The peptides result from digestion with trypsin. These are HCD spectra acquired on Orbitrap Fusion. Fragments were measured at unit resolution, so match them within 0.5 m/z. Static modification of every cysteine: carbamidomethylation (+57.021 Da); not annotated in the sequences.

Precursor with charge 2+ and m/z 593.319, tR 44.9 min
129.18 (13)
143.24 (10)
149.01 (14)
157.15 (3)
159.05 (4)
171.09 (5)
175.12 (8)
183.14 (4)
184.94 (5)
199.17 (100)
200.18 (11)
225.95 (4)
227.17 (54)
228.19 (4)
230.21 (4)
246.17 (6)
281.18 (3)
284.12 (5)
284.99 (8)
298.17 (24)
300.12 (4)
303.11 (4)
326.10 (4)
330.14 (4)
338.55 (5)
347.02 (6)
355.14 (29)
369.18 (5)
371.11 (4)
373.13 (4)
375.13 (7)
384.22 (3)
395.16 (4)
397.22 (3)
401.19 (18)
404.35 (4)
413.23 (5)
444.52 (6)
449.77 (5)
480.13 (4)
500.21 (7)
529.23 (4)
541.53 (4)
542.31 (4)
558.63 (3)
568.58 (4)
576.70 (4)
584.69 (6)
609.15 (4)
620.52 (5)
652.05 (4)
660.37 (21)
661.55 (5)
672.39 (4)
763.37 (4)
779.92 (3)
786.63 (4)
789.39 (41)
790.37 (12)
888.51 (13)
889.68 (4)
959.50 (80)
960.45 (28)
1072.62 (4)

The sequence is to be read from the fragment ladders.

Precursor at m/z 593.319 and 2+, hence neutral mass 1184.623 Da.

From the C-terminus, the y series, with water plus one proton (19.018) as its origin:
y1 175.12: +156.10 = R
y3 401.19: +226.07 = possibly E + P, or L/I + L/I
y4 500.21: +99.02 = V
y5 660.37: +160.16 = C(+57.02)
y6 789.39: +129.02 = E
y7 888.51: +99.12 = V
y8 959.50: +70.99 = A
y9 1072.62: +113.12 = L/I
Last y ion to whole peptide (MH+): 113.01 = L/I

b ladder from the N-terminus, baseline proton = 1.007:
b2 227.17: +226.16 = possibly E + P, or L/I + L/I
b3 298.17: +71.00 = A
b4 397.22: +99.05 = V

What the steps support is LLAVECV<226.07>R; they leave the rest open. Each L may be isoleucine.

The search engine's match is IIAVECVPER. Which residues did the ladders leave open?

PE weighs 226.095, for the gap of 226.07.
The whole peptide comes to 1184.622 Da, against 1184.623 measured.

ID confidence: confident
Peak identities: 199.17 is a2; 959.50 is y8; 227.17 is b2; 789.39 is y6; 960.45 is y8 isotope; 298.17 is b3; 660.37 is y5; 401.19 is y3; 888.51 is y7; 790.37 is y6 isotope; 175.12 is y1; 500.21 is y4; 661.55 is y5 isotope; 889.68 is y7 isotope; 395.16 is y6^2; 1072.62 is y9; 157.15 is y1-18; 384.22 is y3-17; 397.22 is b4